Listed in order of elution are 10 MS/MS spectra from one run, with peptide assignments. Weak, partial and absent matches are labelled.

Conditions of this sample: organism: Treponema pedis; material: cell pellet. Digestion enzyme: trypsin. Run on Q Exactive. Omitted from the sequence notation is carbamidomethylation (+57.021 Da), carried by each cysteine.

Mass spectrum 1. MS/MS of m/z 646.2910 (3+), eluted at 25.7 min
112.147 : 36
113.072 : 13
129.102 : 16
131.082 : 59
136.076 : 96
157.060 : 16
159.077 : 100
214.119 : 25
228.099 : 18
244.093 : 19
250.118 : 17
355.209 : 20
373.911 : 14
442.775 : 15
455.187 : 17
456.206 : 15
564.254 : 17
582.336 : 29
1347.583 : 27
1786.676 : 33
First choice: TGSSSAVNYDEEDINHAK [60%]
Peak identities: 129.102 (y(1)-H2O); 131.082 (a(2)); 136.076 (Y immonium); 159.077 (b(2)); 214.119 (int VN); 228.099 (b(3)-H2O); 355.209 (y(3)); 582.336 (y(5)); 1347.583 (y(11))

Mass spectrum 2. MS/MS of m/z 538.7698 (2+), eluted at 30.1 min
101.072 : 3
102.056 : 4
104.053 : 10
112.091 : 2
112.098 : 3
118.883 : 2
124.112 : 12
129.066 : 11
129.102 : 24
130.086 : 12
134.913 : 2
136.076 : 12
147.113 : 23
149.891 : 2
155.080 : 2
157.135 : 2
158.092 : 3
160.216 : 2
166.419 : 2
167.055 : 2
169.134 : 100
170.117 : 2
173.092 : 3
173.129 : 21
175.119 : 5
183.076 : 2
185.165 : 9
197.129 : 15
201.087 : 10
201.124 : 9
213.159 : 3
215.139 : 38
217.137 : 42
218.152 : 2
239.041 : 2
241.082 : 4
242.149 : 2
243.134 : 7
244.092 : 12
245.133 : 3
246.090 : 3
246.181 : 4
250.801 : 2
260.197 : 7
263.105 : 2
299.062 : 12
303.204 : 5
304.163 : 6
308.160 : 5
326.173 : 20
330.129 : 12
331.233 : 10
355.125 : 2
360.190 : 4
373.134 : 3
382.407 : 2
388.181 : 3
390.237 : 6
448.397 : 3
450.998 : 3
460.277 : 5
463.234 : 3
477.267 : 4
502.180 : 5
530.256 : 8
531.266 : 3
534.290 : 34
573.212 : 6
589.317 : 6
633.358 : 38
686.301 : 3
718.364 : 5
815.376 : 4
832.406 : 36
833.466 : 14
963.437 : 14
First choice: LMNEEEALK [99%]
Peak identities: 102.056 (E immonium); 104.053 (M immonium); 129.102 (y(1)-H2O); 130.086 (y(1)-NH3); 147.113 (y(1)); 217.137 (a(2)); 245.133 (b(2)); 260.197 (y(2)); 330.129 (int EEA); 331.233 (y(3)); 355.125 (int NEE-H2O); 373.134 (int NEE); 460.277 (y(4)); 502.180 (int NEEE); 530.256 (precursor-NH3^2); 589.317 (y(5)); 718.364 (y(6)); 815.376 (y(7)-NH3); 832.406 (y(7)); 963.437 (y(8))
Probable second peptide in the scan: EITVVGSSGVK [z=2] - 243.134 (b(2)); 246.181 (y(2)); 303.204 (y(3)); 390.237 (y(4)); 477.267 (y(5)); 534.290 (y(6)); 633.358 (y(7))

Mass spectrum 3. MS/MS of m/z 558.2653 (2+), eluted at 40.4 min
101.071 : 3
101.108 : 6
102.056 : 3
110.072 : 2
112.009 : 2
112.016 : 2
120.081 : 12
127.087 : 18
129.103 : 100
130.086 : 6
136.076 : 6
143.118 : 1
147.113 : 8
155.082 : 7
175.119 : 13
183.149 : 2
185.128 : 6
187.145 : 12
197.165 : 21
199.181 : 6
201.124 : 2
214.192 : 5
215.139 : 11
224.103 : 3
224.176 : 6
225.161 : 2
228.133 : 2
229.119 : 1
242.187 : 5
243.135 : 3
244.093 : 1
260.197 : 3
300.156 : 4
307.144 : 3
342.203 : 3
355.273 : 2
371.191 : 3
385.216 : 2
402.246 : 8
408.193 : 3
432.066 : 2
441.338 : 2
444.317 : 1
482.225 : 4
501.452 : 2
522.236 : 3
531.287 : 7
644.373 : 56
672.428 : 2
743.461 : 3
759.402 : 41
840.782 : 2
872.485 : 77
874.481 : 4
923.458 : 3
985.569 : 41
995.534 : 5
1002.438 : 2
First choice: IEGFFNTCK [90%]
Peak identities: 101.108 (K immonium); 102.056 (E immonium); 120.081 (F immonium); 129.103 (y(1)-H2O); 130.086 (y(1)-NH3); 147.113 (y(1)); 215.139 (a(2)); 243.135 (b(2)); 300.156 (b(3)); 307.144 (y(2)); 408.193 (y(3)); 522.236 (y(4)); 1002.438 (y(8))
Probable second peptide in the scan: KIIDLENIR [z=2] - 175.119 (y(1)); 242.187 (b(2)); 355.273 (b(3)); 402.246 (y(3)); 531.287 (y(4)); 644.373 (y(5)); 759.402 (y(6)); 872.485 (y(7)); 985.569 (y(8))

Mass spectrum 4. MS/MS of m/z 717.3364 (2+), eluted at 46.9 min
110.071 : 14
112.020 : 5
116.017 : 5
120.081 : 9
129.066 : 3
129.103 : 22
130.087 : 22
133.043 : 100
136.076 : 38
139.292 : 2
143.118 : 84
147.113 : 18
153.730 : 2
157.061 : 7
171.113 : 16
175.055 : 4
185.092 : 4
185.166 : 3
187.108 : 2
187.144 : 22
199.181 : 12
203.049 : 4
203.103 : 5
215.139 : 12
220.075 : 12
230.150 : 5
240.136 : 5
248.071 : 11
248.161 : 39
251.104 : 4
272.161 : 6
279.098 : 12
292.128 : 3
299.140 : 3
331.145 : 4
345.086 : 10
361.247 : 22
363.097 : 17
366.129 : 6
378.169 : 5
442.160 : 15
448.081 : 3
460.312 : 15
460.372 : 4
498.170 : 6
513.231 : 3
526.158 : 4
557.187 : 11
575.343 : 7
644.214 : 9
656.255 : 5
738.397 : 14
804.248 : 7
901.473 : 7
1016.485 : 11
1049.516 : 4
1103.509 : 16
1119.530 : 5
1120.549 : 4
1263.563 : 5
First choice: GICSDYYDVITK [99%]
Peak identities: 129.103 (y(1)-H2O); 130.087 (y(1)-NH3); 133.043 (C(cam) immonium); 136.076 (Y immonium); 143.118 (a(2)); 147.113 (y(1)); 171.113 (b(2)); 187.144 (int IT-CO); 215.139 (int IT); 220.075 (int CS-CO); 230.150 (y(2)-H2O); 248.071 (int CS); 248.161 (y(2)); 251.104 (int DY-CO); 279.098 (int DY); 331.145 (b(3)); 345.086 (int CSD-H2O); 361.247 (y(3)); 363.097 (int CSD); 366.129 (int SDY); 378.169 (int YDV); 442.160 (int DYY); 460.312 (y(4)); 526.158 (int CSDY); 557.187 (int DYYD); 575.343 (y(5)); 738.397 (y(6)); 901.473 (y(7)); 1016.485 (y(8)); 1103.509 (y(9)); 1263.563 (y(10))

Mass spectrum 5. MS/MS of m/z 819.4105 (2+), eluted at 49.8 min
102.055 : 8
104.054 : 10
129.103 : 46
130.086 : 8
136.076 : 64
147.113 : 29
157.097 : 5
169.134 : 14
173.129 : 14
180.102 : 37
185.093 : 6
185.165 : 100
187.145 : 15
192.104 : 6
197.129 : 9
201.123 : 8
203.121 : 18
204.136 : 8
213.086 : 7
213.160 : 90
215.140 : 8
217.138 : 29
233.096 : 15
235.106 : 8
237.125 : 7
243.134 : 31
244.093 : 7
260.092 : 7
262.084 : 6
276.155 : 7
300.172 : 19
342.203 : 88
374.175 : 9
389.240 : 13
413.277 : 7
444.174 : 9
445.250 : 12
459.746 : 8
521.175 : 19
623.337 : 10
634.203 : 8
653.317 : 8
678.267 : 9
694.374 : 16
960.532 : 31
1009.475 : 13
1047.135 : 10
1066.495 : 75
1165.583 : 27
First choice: VLEMVGGEEAYALEK [99%]
Peak identities: 102.055 (E immonium); 104.054 (M immonium); 129.103 (y(1)-H2O); 130.086 (y(1)-NH3); 136.076 (Y immonium); 147.113 (y(1)); 157.097 (int VG); 185.165 (a(2)); 213.160 (b(2)); 215.140 (int LE-CO); 235.106 (int AY); 243.134 (int LE); 244.093 (int GGE); 276.155 (y(2)); 342.203 (b(3)); 374.175 (int LEM); 389.240 (y(3)); 623.337 (y(5)); 694.374 (y(6)); 1009.475 (y(9)); 1066.495 (y(10)); 1165.583 (y(11))

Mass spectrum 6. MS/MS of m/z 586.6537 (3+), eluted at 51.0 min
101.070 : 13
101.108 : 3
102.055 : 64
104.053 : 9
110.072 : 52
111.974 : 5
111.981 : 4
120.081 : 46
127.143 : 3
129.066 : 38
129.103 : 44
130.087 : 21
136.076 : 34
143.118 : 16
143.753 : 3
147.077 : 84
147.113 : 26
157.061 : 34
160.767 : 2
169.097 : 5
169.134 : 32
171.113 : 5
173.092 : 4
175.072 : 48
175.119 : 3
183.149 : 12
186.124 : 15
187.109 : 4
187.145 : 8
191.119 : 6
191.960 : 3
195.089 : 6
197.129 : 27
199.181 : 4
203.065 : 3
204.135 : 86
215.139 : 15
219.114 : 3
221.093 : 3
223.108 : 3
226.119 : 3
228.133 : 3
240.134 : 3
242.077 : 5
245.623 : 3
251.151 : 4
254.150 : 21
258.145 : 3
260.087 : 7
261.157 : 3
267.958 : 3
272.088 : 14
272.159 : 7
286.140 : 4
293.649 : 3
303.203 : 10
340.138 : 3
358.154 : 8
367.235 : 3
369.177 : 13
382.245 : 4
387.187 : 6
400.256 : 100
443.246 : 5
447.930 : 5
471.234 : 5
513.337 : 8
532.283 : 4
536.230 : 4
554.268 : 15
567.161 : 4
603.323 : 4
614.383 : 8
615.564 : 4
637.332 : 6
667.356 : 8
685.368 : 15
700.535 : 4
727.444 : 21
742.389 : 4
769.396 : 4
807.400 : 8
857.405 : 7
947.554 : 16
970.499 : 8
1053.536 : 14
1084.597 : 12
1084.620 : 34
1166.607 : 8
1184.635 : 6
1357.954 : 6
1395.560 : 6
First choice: SSDGLTIHGYLTLPVGK [99%]
Peak identities: 101.108 (K immonium); 110.072 (H immonium); 129.103 (y(1)-H2O); 130.087 (y(1)-NH3); 136.076 (Y immonium); 143.118 (int GL-CO); 147.077 (a(2)); 147.113 (y(1)); 157.061 (b(2)-H2O); 169.134 (int PV-CO); 171.113 (int GL); 175.072 (b(2)); 186.124 (y(2)-H2O); 187.109 (y(2)-NH3); 187.145 (int LT-CO); 195.089 (int HG); 197.129 (int PV); 203.065 (int SD); 204.135 (y(2)); 215.139 (int LT); 221.093 (int GY); 242.077 (int SDG-H2O); 251.151 (int IH); 254.150 (int PVG); 260.087 (int SDG); 272.088 (b(3)-H2O); 272.159 (int GLT); 286.140 (int DGL); 303.203 (y(3)); 358.154 (int HGY); 367.235 (int LPVG); 382.245 (y(4)-H2O); 387.187 (int DGLT); 400.256 (y(4)); 471.234 (int IHGY); 513.337 (y(5)); 614.383 (y(6)); 947.554 (y(9)); 1084.620 (y(10))

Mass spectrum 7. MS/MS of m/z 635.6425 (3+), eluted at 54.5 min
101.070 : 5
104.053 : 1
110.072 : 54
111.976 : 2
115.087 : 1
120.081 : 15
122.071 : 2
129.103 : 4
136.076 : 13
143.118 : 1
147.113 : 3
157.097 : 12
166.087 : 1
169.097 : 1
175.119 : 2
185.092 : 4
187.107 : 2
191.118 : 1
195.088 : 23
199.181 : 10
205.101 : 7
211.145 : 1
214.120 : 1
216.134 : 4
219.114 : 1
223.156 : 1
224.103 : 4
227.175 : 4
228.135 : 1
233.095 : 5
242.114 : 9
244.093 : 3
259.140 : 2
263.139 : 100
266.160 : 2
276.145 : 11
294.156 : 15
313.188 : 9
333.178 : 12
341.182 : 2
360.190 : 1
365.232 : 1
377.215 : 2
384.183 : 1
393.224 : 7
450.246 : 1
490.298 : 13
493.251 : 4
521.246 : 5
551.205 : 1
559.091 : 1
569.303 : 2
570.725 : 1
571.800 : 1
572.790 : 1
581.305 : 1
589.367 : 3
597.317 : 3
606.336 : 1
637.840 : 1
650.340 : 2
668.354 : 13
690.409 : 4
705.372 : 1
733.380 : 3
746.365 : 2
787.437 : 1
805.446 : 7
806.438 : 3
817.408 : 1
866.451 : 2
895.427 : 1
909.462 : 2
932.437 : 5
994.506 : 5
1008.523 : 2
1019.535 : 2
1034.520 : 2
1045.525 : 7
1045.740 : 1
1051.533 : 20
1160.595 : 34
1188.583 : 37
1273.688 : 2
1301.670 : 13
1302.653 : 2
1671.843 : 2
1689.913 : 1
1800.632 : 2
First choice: TMFASGYQDVDTVITTR [90%]
Peak identities: 101.070 (Q immonium); 104.053 (M immonium); 120.081 (F immonium); 136.076 (Y immonium); 175.119 (y(1)); 205.101 (a(2)); 233.095 (b(2)); 259.140 (y(2)-NH3); 360.190 (y(3)-NH3); 377.215 (y(3)); 490.298 (y(4)); 589.367 (y(5)); 690.409 (y(6)); 787.437 (y(7)-H2O); 805.446 (y(7)); 1019.535 (y(9))

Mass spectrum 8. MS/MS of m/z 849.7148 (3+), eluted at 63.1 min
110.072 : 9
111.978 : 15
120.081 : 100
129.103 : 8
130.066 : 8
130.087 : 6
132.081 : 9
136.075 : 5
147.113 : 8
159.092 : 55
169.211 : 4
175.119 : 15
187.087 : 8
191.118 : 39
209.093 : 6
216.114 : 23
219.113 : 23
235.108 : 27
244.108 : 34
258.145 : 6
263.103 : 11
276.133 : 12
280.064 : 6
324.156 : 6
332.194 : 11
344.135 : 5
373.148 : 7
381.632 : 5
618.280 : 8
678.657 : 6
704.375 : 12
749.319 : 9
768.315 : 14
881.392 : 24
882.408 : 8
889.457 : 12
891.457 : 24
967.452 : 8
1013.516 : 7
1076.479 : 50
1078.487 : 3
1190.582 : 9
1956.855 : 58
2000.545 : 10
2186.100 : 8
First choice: AFGWEPPEFCHLPMVMGNDGQK [90%]
Peak identities: 110.072 (H immonium); 120.081 (F immonium); 129.103 (y(1)-H2O); 130.087 (y(1)-NH3); 147.113 (y(1)); 159.092 (W immonium); 191.118 (a(2)); 216.114 (int GW-CO); 219.113 (b(2)); 244.108 (int GW); 258.145 (y(2)-NH3); 276.133 (b(3)); 324.156 (int EPP); 332.194 (y(3)); 373.148 (int GWE); 618.280 (y(6)); 749.319 (y(7)); 1076.479 (y(10)); 1956.855 (y(17))

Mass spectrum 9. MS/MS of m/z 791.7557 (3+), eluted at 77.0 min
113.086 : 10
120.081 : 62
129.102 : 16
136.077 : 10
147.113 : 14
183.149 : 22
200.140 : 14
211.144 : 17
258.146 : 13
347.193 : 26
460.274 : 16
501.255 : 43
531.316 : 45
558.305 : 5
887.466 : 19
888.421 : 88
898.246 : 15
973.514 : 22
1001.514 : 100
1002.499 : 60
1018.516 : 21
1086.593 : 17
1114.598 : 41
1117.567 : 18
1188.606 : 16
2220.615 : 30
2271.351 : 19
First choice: TAREEGFPLIAAVMENIAIAEK [90%]
Peak identities: 120.081 (F immonium); 129.102 (y(1)-H2O); 147.113 (y(1)); 183.149 (int PL-CO); 211.144 (int PL); 258.146 (y(2)-H2O); 347.193 (y(3)); 460.274 (y(4)); 501.255 (b(9)^2); 531.316 (y(5)); 887.466 (y(8)); 888.421 (b(8)); 973.514 (a(9)); 1001.514 (b(9)); 1018.516 (y(9)); 1086.593 (a(10)); 1114.598 (b(10)); 1188.606 (y(11))

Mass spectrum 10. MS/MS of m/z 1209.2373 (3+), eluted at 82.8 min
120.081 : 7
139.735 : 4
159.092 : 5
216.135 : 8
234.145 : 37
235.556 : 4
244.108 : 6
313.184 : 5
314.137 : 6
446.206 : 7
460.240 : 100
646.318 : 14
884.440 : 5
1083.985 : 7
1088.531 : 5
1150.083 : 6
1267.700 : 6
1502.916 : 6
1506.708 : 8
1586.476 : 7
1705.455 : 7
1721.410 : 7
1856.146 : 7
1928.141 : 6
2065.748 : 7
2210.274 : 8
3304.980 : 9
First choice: LDAQNYQLAALGWNADFNDPSNFLETAWPESK [60%]
Peak identities: 120.081 (F immonium); 159.092 (W immonium); 216.135 (y(2)-H2O); 234.145 (y(2)); 244.108 (int GW); 313.184 (int QLA); 314.137 (int PES); 446.206 (int PSNF); 460.240 (y(4)); 646.318 (y(5)); 1088.531 (b(10))